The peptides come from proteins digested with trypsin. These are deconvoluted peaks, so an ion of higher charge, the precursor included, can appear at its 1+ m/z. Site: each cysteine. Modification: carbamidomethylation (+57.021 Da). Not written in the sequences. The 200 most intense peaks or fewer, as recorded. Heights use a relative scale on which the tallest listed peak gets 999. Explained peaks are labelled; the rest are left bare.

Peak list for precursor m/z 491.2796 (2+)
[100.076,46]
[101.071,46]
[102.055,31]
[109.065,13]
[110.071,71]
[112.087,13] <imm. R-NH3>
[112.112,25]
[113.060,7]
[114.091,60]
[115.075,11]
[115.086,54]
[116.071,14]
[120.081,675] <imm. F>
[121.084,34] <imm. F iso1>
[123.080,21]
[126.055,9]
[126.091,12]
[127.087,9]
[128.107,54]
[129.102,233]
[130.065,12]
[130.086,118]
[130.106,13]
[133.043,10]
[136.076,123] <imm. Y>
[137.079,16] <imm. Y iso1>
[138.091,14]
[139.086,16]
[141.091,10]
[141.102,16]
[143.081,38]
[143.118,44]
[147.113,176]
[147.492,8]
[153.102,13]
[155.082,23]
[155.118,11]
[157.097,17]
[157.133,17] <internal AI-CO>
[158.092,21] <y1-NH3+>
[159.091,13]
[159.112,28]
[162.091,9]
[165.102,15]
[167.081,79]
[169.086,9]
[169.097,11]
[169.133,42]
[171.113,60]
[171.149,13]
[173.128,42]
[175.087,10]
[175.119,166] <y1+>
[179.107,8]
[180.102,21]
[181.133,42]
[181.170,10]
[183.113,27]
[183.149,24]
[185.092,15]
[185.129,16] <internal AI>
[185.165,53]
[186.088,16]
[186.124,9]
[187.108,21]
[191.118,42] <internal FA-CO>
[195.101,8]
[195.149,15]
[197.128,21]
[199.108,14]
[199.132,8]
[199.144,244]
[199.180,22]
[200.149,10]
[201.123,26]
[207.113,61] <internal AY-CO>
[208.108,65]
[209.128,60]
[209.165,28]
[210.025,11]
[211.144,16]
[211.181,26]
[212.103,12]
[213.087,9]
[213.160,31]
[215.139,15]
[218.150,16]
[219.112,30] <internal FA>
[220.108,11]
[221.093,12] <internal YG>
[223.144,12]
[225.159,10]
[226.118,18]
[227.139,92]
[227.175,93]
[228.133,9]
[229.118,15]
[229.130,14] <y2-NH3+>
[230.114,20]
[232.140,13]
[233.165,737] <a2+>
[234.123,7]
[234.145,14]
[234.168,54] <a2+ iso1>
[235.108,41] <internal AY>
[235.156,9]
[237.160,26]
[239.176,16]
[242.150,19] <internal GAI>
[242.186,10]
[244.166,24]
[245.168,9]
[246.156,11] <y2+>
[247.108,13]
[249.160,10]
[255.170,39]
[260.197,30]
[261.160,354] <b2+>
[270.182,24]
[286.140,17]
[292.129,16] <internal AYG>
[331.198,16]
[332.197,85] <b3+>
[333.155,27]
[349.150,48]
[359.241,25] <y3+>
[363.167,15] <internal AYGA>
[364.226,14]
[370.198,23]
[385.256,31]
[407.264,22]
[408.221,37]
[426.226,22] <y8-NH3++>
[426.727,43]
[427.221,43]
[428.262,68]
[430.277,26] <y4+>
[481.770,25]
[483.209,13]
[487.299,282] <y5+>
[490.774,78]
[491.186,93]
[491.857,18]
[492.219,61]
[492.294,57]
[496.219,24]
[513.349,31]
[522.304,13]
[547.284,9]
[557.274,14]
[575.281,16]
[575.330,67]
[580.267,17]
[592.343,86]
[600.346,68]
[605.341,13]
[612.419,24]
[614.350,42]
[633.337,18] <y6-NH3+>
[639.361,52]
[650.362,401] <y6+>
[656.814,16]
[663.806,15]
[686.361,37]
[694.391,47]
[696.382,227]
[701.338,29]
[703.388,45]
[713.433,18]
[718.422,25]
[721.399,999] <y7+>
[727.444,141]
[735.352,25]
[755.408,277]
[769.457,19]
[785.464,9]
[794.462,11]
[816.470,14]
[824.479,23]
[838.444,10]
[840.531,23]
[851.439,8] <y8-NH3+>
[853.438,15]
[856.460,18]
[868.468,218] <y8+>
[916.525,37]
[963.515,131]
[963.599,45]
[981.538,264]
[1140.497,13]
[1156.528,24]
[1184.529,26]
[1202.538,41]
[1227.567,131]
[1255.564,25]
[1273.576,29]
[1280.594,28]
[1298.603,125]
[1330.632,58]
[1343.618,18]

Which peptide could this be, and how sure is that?
LFAYGAIAR (prob. 99%)

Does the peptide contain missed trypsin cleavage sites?
Count: 0.